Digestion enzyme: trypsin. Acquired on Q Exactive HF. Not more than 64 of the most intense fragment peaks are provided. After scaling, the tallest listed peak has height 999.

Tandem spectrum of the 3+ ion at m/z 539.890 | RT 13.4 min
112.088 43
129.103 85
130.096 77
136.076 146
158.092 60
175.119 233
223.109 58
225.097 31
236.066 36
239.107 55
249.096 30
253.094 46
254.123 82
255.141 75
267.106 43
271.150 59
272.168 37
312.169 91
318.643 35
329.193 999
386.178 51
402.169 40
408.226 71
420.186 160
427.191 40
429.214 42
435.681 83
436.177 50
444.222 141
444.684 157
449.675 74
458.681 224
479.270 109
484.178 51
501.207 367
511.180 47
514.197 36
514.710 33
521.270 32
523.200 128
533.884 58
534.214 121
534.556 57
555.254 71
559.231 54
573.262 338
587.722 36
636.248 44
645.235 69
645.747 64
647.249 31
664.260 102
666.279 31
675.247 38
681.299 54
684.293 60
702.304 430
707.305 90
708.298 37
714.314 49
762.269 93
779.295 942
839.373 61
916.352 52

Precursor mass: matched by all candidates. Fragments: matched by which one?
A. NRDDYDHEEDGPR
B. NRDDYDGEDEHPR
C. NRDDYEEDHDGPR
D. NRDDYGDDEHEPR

Answer: A, NRDDYDHEEDGPR. The counts of b and y ions that match are 19 for A, 10 for B, 11 for C and 7 for D.

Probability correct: 99%
Annotated peaks: 112.088: R-NH3 immonium; 136.076: Y immonium; 158.092: y1-NH3; 175.119: y1; 225.097: internal DH-CO; 249.096: internal HE-H2O; 253.094: internal DH; 254.123: b2-NH3; 267.106: internal HE; 271.150: b2; 272.168: y2; 312.169: y3-NH3; 329.193: y3; 386.178: b3; 420.186: y7++; 427.191: y4-NH3; 444.222: y4; 449.675: b7-H2O++; 458.681: b7++; 484.178: b4-NH3; 501.207: b4; 511.180: internal DHEE; 514.197: b8-H2O++; 523.200: b8++; 533.884: prec-H2O+++; 534.214: prec-NH3+++; 555.254: y5-H2O; 559.231: y9++; 573.262: y5; 587.722: b9++; 645.235: b10++; 647.249: b5-NH3; 664.260: b5; 684.293: y6-H2O; 702.304: y6; 762.269: b6-NH3; 779.295: b6; 839.373: y7; 916.352: b7